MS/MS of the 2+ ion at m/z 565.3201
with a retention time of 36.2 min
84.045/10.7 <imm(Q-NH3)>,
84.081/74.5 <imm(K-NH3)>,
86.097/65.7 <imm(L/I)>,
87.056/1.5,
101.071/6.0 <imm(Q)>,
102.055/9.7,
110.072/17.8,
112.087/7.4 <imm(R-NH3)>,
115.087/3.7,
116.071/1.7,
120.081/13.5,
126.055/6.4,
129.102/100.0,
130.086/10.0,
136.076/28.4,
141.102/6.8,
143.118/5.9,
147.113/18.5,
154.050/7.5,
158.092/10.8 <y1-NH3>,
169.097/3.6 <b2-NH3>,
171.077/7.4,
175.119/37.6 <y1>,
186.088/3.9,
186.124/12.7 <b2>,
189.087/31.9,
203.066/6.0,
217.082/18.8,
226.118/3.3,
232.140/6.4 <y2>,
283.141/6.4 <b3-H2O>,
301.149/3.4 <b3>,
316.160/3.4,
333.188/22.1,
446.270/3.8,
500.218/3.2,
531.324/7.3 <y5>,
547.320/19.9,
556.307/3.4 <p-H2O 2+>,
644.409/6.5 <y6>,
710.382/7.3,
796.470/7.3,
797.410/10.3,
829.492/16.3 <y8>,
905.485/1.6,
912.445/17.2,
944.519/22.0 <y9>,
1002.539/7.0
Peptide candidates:
  GKDGQLSVLGR	high, 99%
Formula: C47H84N16O16
Calculated monoisotopic mass: 1128.6251 Da
Error: +0.5 ppm
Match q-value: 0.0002
Measured neutral mass: 1128.626 Da
Order taken from the database: G1-K2, G4-Q5, S7-L9

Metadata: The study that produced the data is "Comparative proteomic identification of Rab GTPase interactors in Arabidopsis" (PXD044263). Taxonomy: Arabidopsis thaliana. Experimental condition: strain: Col-0; material: roots; treatment: naphthyl acetic acid; dose: 5 µM; time: 3 days after treatment (17 days growth); medium: 0.3x Murashige and Skoog, 1% sucrose, liquid; extract: anti-GFP co-immunoprecipitation of crosslinked microsomes. Proteins were subjected to digestion with trypsin. MS used: Q Exactive.